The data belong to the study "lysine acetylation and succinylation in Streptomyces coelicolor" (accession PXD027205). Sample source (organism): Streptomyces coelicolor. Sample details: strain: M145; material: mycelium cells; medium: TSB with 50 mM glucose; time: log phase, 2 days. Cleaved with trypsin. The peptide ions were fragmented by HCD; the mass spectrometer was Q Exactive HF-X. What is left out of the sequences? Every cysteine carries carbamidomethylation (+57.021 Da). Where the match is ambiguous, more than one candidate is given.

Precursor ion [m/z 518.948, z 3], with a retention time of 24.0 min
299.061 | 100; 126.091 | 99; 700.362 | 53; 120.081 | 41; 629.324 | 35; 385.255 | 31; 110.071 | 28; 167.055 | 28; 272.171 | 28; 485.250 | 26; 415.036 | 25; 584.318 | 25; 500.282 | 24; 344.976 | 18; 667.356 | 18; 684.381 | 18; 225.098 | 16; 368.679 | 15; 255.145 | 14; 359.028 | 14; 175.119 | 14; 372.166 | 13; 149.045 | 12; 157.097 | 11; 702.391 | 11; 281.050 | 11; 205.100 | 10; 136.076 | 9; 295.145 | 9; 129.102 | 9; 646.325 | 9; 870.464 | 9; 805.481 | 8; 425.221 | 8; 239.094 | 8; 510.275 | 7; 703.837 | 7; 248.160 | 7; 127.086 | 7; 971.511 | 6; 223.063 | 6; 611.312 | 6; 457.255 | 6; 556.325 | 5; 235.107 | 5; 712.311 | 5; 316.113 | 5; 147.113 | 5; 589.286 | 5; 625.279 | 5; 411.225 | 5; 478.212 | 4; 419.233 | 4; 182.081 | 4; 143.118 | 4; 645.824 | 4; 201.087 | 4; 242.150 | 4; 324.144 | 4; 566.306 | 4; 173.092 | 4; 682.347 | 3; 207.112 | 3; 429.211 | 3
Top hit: HSFLVTK(ac)AEDIPR 99%
Theoretical neutral mass: 1553.8202 Da
Matched intensity: 57%
Bonds covered: 11 of 12
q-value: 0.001
Organism: Streptomyces coelicolor
Precursor neutral mass: 1553.822 Da
Assignments: {"175.119": "y(1)", "272.171": "y(2)", "385.255": "y(3)", "500.282": "y(4)", "629.324": "y(5)", "700.362": "y(6)", "870.464": "y(7)", "971.511": "y(8)", "225.098": "b(2)", "372.166": "b(3)", "485.250": "b(4)", "584.318": "b(5)", "255.145": "y(2)-NH3", "611.312": "y(5)-H2O", "682.347": "y(6)-H2O", "566.306": "b(5)-H2O", "667.356": "b(6)-H2O", "419.233": "b(7)-H2O²⁺", "457.255": "a(4)", "556.325": "a(5)", "173.092": "AE-CO internal", "201.087": "AE internal", "207.112": "SF-CO internal", "235.107": "SF internal", "242.150": "K(ac)A internal", "316.113": "AED internal", "110.071": "H immonium", "120.081": "F immonium", "126.091": "K(ac)-NH3 immonium", "143.118": "K(ac) immonium"}